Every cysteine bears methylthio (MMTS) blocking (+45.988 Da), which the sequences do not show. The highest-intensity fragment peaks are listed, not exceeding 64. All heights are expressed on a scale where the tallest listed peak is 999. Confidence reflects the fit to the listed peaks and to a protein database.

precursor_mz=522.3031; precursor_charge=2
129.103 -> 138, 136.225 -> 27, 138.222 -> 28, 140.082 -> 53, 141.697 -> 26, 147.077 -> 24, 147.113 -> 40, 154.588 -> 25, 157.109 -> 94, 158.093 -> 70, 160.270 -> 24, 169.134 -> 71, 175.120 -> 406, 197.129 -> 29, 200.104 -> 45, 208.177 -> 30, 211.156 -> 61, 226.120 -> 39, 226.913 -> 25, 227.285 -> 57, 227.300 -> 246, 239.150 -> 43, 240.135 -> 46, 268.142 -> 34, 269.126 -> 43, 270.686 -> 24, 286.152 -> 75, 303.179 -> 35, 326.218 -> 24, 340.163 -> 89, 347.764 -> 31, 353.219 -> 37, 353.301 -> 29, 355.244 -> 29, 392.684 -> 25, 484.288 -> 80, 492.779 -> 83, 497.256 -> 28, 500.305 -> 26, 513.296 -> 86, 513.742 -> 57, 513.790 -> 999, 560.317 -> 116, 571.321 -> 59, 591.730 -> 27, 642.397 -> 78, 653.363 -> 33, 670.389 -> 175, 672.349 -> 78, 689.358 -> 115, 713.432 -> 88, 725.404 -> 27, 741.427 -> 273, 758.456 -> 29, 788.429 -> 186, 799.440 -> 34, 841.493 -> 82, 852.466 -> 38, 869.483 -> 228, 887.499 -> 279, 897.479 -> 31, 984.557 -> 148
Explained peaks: 175.12 -> y1+ +R, 303.18 -> y2+ +Q, 560.32 -> y5+ +SVA, 689.36 -> y6+ +E, 788.43 -> y7+ +V, 887.50 -> y8+ +V, 355.24 -> b3+ +RVV, 484.29 -> b4+ +E, 571.32 -> b5+ +S, 670.39 -> b6+ +V, 741.43 -> b7+ +A, 869.48 -> b8+ +Q, 157.11 -> y1-H2O+, 158.09 -> y1-NH3+, 286.15 -> y2-NH3+, 239.15 -> b2-NH3+, 653.36 -> b6-NH3+, 852.47 -> b8-NH3+, 642.40 -> a6+, 713.43 -> a7+, 841.49 -> a8+, 513.30 -> prec-H2O++, 513.79 -> prec-NH3++, 200.10 -> internal AQ
Putative peptide: RVVESVAQR (99%)
Elemental formula: C43H78N16O14; Error: +3.2 ppm; Share of listed intensity explained: 66%; Cleavages seen: 8 of 8; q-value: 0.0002; Observed mass: 1042.592 Da

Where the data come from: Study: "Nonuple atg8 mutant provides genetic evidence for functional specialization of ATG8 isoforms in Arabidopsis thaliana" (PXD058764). The sample analysed here came from Arabidopsis thaliana. Recorded for this sample: strain: Col-0; material: seedlings, 7-day-old; extract: streptavidin pull-down of biotinylated proteins, on-bead trypsin digest. The protease used was trypsin. Recorded with HCD fragmentation (instrument: Orbitrap Exploris 480).